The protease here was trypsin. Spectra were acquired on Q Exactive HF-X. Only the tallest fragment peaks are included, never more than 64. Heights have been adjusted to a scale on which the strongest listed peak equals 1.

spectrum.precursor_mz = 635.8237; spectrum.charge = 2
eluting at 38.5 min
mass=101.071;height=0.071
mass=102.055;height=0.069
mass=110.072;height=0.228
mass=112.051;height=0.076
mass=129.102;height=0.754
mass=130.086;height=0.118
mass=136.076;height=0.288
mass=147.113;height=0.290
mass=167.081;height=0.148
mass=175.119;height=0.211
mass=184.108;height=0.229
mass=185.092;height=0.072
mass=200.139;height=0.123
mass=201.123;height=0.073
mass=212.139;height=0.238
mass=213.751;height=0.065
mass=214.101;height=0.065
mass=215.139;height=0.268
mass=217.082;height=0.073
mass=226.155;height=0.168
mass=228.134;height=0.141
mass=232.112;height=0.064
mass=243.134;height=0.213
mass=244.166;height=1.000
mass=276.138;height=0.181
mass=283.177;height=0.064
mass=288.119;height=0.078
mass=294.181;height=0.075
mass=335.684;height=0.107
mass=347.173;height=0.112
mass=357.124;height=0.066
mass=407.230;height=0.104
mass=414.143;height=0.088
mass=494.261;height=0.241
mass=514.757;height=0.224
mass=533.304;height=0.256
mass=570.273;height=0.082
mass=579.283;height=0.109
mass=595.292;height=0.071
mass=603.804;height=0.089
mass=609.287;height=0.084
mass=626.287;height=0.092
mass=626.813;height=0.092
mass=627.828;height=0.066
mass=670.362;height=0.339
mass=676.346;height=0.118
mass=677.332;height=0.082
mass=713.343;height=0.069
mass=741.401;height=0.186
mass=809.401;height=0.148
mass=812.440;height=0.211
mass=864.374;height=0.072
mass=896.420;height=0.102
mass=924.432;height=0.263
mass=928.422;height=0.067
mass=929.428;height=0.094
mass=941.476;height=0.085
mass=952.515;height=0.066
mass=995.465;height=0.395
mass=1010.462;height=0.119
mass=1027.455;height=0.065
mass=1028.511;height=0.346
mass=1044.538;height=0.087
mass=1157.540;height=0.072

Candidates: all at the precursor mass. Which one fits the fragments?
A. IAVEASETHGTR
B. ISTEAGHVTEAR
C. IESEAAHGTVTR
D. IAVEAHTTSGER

C

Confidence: 0.99
Annotation: y1 +R (175.12), y5 (533.30), y6 +H (670.36), y6^2 (335.68), y7 +A (741.40), y8 +A (812.44), y9 +E (941.48), y10 +S (1028.51), y10^2 (514.76), y11 +E (1157.54), y11^2 (579.28), b2 +IE (243.13), b9 (896.42), b10 +V (995.47), y11-H2O^2 (570.27), a2 (215.14), precursor-H2O^2 (626.81), int SEA (288.12), immonium E (102.06), immonium H (110.07)